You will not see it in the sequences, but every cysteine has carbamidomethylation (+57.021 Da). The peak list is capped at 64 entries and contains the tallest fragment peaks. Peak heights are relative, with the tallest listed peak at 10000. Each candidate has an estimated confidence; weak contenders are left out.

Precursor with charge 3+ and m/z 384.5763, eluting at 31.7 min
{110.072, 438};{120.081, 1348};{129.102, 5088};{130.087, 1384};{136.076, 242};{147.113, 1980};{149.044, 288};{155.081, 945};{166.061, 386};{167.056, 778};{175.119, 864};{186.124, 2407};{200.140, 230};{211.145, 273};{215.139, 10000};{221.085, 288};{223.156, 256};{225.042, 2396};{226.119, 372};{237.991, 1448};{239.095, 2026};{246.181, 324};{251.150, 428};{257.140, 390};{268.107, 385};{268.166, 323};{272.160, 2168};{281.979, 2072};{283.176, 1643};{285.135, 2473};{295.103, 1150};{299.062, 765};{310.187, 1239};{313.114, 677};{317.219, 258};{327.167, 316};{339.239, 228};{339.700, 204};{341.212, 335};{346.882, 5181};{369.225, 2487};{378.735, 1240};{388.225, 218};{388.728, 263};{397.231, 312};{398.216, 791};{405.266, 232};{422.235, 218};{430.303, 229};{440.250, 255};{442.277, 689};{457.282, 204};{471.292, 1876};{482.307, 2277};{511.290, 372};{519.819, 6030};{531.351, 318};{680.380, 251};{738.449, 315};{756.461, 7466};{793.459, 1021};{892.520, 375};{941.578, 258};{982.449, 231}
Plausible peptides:
1. LPGKPQTLAVK [99%]
Modifications: none | Monoisotopic mass: 1150.7074 Da | Mass error: -0.3 ppm | Species: Homo sapiens | Observed mass: 1150.707 Da
Peak identities:
129.102: y1-18
130.087: y1-17
147.113: y1
211.145: b2
246.181: y2
268.166: b3
283.176: int(PGK)
317.219: y3
327.167: int(PQT)
346.882: y10^3+
378.735: y7^2+
430.303: y4
440.250: int(PQTL)
471.292: y9^2+
511.290: int(PQTLA)
519.819: y10^2+
531.351: y5
738.449: y7-18
756.461: y7
941.578: y9

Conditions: Taxonomy: Homo sapiens. The fragmentation method was HCD.